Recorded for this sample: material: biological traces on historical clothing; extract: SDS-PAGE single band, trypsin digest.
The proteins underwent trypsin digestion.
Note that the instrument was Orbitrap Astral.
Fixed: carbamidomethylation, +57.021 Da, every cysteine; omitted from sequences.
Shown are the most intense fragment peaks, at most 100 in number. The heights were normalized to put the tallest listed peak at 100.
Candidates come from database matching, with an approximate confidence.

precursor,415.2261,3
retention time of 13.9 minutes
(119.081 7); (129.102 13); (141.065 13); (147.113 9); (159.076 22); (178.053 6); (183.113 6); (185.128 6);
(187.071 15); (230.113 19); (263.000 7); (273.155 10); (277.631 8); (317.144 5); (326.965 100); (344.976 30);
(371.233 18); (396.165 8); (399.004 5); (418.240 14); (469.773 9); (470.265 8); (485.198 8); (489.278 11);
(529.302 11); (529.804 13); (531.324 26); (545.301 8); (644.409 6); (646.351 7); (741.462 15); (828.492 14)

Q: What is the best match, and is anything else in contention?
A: GETQSPLIDRK - 99%

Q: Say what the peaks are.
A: {"y1": 147.113, "y3": 418.240, "y4": 531.324, "y5": 644.409, "y6": 741.462, "y6++": 371.233, "y7": 828.492, "y9++": 529.302, "b2": 187.071, "y1-H2O": 129.102, "y8-H2O++": 469.773, "y8-NH3++": 470.265, "b5-H2O": 485.198, "a2": 159.076, "int. TQS": 317.144, "y9++ isotope": 529.804}

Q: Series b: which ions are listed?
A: b2.

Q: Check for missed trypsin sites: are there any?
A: Yes, 1; the enzyme did not cut after R10.

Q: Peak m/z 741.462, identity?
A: The peak at m/z 741.462 belongs to y6, i.e. the last 6 residues (PLIDRK), charge 1+.

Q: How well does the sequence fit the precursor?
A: Computed m/z 415.2262, giving -0.3 ppm error.